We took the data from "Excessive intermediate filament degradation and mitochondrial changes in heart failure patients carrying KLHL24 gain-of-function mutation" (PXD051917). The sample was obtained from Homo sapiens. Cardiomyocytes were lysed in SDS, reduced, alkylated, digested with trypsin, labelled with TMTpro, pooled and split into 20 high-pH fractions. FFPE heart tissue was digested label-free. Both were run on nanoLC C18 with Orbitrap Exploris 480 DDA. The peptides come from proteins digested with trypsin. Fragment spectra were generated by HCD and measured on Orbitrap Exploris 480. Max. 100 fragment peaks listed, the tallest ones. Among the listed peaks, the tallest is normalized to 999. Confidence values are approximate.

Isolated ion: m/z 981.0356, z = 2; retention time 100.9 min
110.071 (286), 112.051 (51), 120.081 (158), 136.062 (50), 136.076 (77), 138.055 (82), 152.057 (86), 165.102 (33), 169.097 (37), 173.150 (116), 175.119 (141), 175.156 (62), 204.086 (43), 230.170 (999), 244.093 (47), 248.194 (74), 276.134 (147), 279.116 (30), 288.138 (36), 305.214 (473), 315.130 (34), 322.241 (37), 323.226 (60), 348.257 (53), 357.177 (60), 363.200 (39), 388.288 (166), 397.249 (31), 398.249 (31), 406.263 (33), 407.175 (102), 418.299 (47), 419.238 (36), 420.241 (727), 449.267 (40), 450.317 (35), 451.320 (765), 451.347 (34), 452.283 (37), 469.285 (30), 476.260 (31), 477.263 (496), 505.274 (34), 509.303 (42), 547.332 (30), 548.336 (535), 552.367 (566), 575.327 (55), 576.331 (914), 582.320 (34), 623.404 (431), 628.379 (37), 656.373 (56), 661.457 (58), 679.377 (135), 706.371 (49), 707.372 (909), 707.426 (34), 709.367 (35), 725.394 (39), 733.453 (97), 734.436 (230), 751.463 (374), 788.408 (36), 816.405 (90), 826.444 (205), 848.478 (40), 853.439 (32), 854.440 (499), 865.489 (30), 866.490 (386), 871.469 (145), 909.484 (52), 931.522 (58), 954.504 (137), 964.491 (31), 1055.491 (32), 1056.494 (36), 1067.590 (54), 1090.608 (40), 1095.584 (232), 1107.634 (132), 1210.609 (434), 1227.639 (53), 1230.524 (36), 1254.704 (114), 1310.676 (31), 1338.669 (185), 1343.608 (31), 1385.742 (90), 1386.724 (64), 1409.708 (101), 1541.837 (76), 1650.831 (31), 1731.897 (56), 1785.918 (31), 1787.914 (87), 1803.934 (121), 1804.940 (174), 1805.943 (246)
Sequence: [TMTpro]-DGVMFQIDQATK[TMTpro]
Chance of being right: 0.99
Modifications: a TMTpro tag on the N-terminus and a TMTpro tag on K12
Elemental formula: C74[13C]14H143N17[15N]4O26S
Calculated mass: 1960.0585 Da
Precursor mass error: -0.9 ppm
Matched intensity: 67%
Bond coverage: 10 of 11
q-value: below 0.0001
Protein match: Mammalian ependymin-related protein 1 (EPDR1, Q9UM22)
Position in protein: 100-111
Protein's organism: Homo sapiens
Explained peaks: 120.081 -> imm(F); 244.093 -> internal-DQ; 276.134 -> internal-FQ; 279.116 -> internal-MF; 288.138 -> internal-GVM; 305.214 -> intact tag; 315.130 -> internal-DQA; 357.177 -> internal-QID; 407.175 -> internal-MFQ; 420.241 -> b1; 449.267 -> a2; 451.320 -> y1; 477.263 -> b2; 548.336 -> a3; 552.367 -> y2; 576.331 -> b3; 623.404 -> y3; 679.377 -> a4; 707.372 -> b4; 733.453 -> y4-H2O; 734.436 -> y4-NH3; 751.463 -> y4; 826.444 -> a5; 848.478 -> y5-H2O; 854.440 -> b5; 866.490 -> y5; 964.491 -> b6-H2O; 1067.590 -> a7; 1090.608 -> y7-NH3; 1095.584 -> b7; 1107.634 -> y7; 1210.609 -> b8; 1254.704 -> y8; 1310.676 -> a9; 1338.669 -> b9; 1385.742 -> y9; 1409.708 -> b10; 1541.837 -> y11